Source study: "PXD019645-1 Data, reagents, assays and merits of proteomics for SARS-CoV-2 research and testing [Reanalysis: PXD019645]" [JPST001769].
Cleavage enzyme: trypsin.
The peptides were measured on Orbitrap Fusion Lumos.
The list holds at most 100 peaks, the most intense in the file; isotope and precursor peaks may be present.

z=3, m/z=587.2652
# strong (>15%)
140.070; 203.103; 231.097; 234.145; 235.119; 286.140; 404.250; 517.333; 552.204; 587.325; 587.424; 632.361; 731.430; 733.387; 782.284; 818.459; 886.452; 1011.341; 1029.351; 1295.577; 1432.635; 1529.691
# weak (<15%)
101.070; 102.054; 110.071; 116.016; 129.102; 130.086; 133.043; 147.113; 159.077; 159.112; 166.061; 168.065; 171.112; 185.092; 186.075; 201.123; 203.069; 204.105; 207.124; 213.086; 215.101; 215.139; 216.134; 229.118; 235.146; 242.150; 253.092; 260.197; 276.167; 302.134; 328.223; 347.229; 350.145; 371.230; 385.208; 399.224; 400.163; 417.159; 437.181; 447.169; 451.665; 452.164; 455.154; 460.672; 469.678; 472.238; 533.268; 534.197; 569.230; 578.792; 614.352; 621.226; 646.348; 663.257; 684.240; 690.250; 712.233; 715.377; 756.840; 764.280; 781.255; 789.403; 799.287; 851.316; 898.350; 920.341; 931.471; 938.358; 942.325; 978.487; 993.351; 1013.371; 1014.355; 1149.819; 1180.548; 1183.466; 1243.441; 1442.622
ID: TEPHDSDC[+57.0215]SVDLGISK
Confidence in the match: 0.99
Alternatives: none in contention
Modifications: carbamidomethylation on C8
Chemical formula: C71H114N20O30S
Intensity explained: 66%
Bond coverage: 13 of 15
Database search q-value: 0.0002
Annotated peaks:
* 102.054 = E immonium
* 110.071 = H immonium
* 129.102 = y1-H2O+
* 130.086 = y1-NH3+
* 133.043 = C(cam) immonium
* 147.113 = y1+
* 171.112 = internal LG
* 201.123 = internal IS
* 203.103 = a2+
* 204.105 = a2+ isotope
* 207.124 = internal PH-CO
* 213.086 = b2-H2O+
* 215.101 = internal VD
* 216.134 = y2-H2O+
* 229.118 = internal DL
* 231.097 = b2+
* 234.145 = y2+
* 235.119 = internal PH
* 235.146 = y2+ isotope
* 253.092 = internal HD
* 286.140 = internal DLG
* 302.134 = internal SVD
* 347.229 = y3+
* 350.145 = internal PHD
* 371.230 = internal LGIS
* 385.208 = internal VDLG
* 399.224 = internal DLGI
* 404.250 = y4+
* 455.154 = internal HDSD
* 517.333 = y5+
* 552.204 = internal PHDSD
* 614.352 = y6-H2O+
* 632.361 = y6+
* 712.233 = internal PHDSDC[+57.0215]
* 731.430 = y7+
* 756.840 = y14-NH3++
* 764.280 = b7-H2O+
* 818.459 = y8+
* 942.325 = b8+
* 978.487 = y9+
* 1011.341 = b9-H2O+
* 1029.351 = b9+
* 1180.548 = y11+
* 1243.441 = b11+
* 1295.577 = y12+
* 1432.635 = y13+
* 1529.691 = y14+